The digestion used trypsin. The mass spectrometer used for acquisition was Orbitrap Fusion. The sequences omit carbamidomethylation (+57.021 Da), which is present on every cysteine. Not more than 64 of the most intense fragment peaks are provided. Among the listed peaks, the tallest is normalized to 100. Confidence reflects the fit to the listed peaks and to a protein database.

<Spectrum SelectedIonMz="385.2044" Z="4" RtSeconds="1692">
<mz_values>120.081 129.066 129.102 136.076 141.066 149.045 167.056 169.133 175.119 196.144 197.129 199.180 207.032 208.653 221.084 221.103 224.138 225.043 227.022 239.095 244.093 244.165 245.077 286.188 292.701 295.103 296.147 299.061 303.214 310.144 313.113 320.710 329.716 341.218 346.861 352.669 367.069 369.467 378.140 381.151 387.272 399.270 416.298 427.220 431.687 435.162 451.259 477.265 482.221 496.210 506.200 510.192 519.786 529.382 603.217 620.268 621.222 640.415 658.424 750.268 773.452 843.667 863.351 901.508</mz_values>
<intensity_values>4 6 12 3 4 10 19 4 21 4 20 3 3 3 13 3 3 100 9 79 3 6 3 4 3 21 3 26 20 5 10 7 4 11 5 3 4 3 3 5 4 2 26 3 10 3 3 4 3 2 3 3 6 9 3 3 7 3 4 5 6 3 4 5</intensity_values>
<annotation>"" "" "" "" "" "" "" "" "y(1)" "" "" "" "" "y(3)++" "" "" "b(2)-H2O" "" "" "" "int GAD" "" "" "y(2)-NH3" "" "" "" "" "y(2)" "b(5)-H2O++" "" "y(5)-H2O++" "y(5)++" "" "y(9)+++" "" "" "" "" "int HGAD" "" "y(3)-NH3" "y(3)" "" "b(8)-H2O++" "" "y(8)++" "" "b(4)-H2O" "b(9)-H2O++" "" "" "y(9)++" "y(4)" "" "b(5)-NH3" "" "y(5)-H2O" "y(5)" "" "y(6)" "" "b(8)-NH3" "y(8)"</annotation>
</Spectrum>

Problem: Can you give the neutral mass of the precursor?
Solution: 1536.788 Da = 4 × (m/z − 1.00728).

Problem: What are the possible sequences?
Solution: QLEEHGADELLKR (almost certain)

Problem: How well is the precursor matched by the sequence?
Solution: The error is -0.7 ppm relative to the theoretical m/z of 385.2047.